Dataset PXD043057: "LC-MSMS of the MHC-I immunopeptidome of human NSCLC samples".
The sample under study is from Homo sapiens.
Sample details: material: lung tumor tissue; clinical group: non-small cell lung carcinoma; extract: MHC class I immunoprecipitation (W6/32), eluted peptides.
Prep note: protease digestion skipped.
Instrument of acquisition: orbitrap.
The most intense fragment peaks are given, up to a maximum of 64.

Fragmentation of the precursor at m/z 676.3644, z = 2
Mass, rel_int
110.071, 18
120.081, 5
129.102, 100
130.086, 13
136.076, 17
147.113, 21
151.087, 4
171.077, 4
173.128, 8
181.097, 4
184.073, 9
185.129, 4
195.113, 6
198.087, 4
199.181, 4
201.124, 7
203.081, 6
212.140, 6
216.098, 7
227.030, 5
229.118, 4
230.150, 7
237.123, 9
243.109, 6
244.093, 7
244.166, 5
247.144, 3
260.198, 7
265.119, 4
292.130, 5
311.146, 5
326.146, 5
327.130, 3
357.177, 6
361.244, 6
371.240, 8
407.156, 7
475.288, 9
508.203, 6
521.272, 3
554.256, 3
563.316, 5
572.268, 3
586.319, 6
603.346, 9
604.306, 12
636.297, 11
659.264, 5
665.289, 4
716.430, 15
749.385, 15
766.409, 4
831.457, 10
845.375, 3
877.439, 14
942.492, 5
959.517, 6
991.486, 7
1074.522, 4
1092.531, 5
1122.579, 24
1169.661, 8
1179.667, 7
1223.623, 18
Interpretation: KTYQDIQNTIK - almost certain, 99%
Mods: none
Theoretical neutral mass: 1350.7143 Da
Mass error: -0.1 ppm
Share of listed intensity explained: 72%
Bond coverage: 10 of 10
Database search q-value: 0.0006
Protein: DNA-directed RNA polymerase II subunit RPB1 (POLR2A, P24928)
Protein's organism: Homo sapiens
Residues the ladder does not order: none
Peak identities:
129.102: y1-H2O
130.086: y1-NH3
136.076: Y immonium
147.113: y1
198.087: NT-H2O internal
201.124: DI-CO internal
212.140: b2-H2O
216.098: NT internal
229.118: DI internal
230.150: b2
237.123: TY-CO internal
243.109: QN internal
244.093: QD internal
260.198: y2
265.119: TY internal
292.130: YQ internal
357.177: QDI internal
361.244: y3
407.156: YQD internal
475.288: y4
508.203: TYQD internal
521.272: b4
586.319: y5-NH3
603.346: y5
636.297: b5
716.430: y6
749.385: b6
831.457: y7
877.439: b7
942.492: y8-NH3
959.517: y8
991.486: b8
1074.522: b9-H2O
1092.531: b9
1122.579: y9
1223.623: y10